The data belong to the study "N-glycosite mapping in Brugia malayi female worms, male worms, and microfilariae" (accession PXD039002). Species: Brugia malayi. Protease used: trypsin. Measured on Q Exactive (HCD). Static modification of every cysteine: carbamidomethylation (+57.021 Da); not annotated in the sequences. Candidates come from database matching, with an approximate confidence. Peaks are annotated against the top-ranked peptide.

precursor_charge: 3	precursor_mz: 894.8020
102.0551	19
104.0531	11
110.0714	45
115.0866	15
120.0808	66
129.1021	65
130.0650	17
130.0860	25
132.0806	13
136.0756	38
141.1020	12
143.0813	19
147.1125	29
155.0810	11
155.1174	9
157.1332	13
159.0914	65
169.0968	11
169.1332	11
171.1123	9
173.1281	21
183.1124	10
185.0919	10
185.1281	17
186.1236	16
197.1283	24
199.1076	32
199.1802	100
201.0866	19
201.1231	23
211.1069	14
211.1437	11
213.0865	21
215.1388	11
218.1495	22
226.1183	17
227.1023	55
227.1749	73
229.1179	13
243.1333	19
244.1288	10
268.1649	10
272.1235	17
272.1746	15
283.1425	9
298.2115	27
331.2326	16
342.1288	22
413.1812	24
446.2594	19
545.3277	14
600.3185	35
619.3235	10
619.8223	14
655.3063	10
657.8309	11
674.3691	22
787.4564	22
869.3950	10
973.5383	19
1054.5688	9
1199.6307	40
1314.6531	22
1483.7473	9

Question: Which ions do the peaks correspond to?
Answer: Imm-E (102.0551); AA-CO internal (115.0866); y1-H2O (129.1021); y1-NH3 (130.0860); AA internal (143.0813); y1 (147.1125); LA-CO internal (157.1332); Imm-W (159.0914); DP-CO internal (185.0919); LA internal (185.1281); PE-CO internal (199.1076); a2 (199.1802); AE internal (201.0866); y2-NH3 (201.1231); DP internal (213.0865); LE-CO internal (215.1388); y2 (218.1495); PE internal (227.1023); b2 (227.1749); ID internal (229.1179); LE internal (243.1333); DK internal (244.1288); AAE internal (272.1235); b3 (298.2115); y3 (331.2326); DPE internal (342.1288); PEW internal (413.1812); y4 (446.2594); y5 (545.3277); y10++ (600.3185); b12-H2O++ (619.3235); b12-H2O++ M+1 (619.8223); PEWLE internal (655.3063); y11++ (657.8309); y6 (674.3691); y7 (787.4564); y8 (973.5383); b10 (1054.5688); y10 (1199.6307); y11 (1314.6531); b14 (1483.7473)

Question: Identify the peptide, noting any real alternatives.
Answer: LLAAEADKLENSIDPEWLEVDIAK
Assignment confidence: secure
Competing matches: none in contention